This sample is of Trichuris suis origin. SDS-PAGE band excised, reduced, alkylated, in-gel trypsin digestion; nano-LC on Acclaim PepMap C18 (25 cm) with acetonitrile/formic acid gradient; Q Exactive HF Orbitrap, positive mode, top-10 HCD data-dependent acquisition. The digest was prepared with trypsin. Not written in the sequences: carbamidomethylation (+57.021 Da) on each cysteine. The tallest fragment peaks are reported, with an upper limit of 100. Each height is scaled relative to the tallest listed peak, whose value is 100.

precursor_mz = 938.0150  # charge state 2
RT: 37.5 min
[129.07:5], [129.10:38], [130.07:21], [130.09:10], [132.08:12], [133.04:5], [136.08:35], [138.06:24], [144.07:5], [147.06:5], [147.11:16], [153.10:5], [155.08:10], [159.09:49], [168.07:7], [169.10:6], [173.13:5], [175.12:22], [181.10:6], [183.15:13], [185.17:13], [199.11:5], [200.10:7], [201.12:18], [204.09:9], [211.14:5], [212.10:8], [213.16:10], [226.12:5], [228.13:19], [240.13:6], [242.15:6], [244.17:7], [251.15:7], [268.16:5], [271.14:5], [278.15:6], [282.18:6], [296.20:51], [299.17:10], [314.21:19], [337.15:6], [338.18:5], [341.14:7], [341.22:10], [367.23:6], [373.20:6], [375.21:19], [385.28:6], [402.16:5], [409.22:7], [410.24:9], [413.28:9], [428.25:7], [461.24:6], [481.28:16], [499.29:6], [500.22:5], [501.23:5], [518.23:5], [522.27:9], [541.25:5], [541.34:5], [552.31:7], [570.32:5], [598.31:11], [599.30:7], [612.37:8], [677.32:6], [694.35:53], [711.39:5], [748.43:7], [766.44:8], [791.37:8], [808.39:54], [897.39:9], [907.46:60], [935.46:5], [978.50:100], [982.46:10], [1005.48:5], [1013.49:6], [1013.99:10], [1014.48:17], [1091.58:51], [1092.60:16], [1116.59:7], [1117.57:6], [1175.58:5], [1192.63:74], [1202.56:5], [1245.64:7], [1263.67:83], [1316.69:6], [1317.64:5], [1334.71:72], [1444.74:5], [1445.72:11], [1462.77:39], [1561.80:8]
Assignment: LSIVQAATLAVNPSTAYR
Estimated confidence: 0.90
Molecular formula: C83H139N23O26
Calculated mass: 1874.0262 Da
Intensity explained: 60%
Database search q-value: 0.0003
Precursor neutral mass: 1874.015 Da
Residues the ladder does not order: L1-S2, P13-T15
Matched peaks: 175.12 -> y1 +R | 338.18 -> y2 +Y | 409.22 -> y3 +A | 694.35 -> y6 +PST | 808.39 -> y7 +N | 907.46 -> y8 +V | 978.50 -> y9 +A | 1091.58 -> y10 +L | 1192.63 -> y11 +T | 1263.67 -> y12 +A | 1334.71 -> y13 +A | 1462.77 -> y14 +Q | 201.12 -> b2 +LS | 314.21 -> b3 +I | 413.28 -> b4 +V | 541.34 -> b5 +Q | 612.37 -> b6 +A | 677.32 -> y6-NH3 | 791.37 -> y7-NH3 | 1316.69 -> y13-H2O | 296.20 -> b3-H2O | 766.44 -> b8-H2O | 173.13 -> a2 | 385.28 -> a4 | 185.17 -> internal-IV-CO | 200.10 -> internal-QA | 212.10 -> internal-NP | 213.16 -> internal-IV | 228.13 -> internal-VQ | 271.14 -> internal-QAA | 299.17 -> internal-VQA | 341.22 -> internal-IVQ | 428.25 -> internal-SIVQ | 136.08 -> Imm-Y